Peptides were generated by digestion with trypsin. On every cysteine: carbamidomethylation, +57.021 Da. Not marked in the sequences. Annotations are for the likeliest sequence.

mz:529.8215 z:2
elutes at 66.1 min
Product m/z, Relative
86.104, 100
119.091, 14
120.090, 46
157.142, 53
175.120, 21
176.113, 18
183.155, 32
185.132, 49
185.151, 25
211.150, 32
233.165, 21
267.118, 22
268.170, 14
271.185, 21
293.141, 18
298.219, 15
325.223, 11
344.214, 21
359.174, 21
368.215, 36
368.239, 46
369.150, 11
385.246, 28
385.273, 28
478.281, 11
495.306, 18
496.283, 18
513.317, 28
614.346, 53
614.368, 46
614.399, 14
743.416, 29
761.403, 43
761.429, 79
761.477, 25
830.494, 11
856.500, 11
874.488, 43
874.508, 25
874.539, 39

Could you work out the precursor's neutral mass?
Subtract 1.00728 from the m/z and multiply the result by 2: 1057.628 Da.

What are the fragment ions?
y1 175.12 | b2 185.13 | y2-NH3 271.19 | b3 298.22 | y3-NH3 368.24 | y3 385.25 | y4-H2O 495.31 | y4-NH3 496.28 | y4 513.32 | y5 614.37 | y6-H2O 743.42 | y6 761.43 | y7-H2O 856.50 | y7 874.51

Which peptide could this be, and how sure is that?
  ALLFTQPIR [99%]

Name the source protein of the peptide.
Uncharacterized protein HP_0396 (HP_0396, O25157, Helicobacter pylori), residues 43 to 51.

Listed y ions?
y1, y3, y4, y5, y6 and y7.